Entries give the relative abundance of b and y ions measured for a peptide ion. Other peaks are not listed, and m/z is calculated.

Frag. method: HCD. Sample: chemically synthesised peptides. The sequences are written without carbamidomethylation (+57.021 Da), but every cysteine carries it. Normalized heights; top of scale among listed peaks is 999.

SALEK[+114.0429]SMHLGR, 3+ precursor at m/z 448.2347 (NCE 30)
159.076/490 = b2+
175.119/220 = y1+
232.140/360 = y2+
241.645/80 = y4++
272.160/100 = b3+
345.224/410 = y3+
350.682/110 = y6++
471.751/789 = y7++
482.283/370 = y4+
536.272/629 = y8++
592.814/999 = y9++
613.324/220 = y5+
628.332/100 = y10++
643.341/50 = b5+
700.356/719 = y6+
942.494/210 = y7+
1071.536/60 = y8+

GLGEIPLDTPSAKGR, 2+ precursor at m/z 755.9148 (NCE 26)
171.113/20 = b2+
228.134/30 = b3+
232.140/20 = y2+
357.177/290 = b4+
470.261/200 = b5+
521.288/410 = y10++
567.314/10 = b6+
577.830/120 = y11++
615.357/70 = y6+
642.351/10 = y12++
670.862/60 = y13++
680.398/10 = b7+
716.405/120 = y7+
795.425/20 = b8+
831.432/60 = y8+
896.472/20 = b9+
944.516/30 = y9+
1041.569/999 = y10+
1154.653/40 = y11+

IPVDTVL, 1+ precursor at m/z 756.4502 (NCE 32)
132.102/30 = y1+
211.144/999 = b2+
231.170/120 = y2+
310.213/330 = b3+
425.239/879 = b4+
526.287/929 = b5+
625.356/599 = b6+
643.366/619 = y6+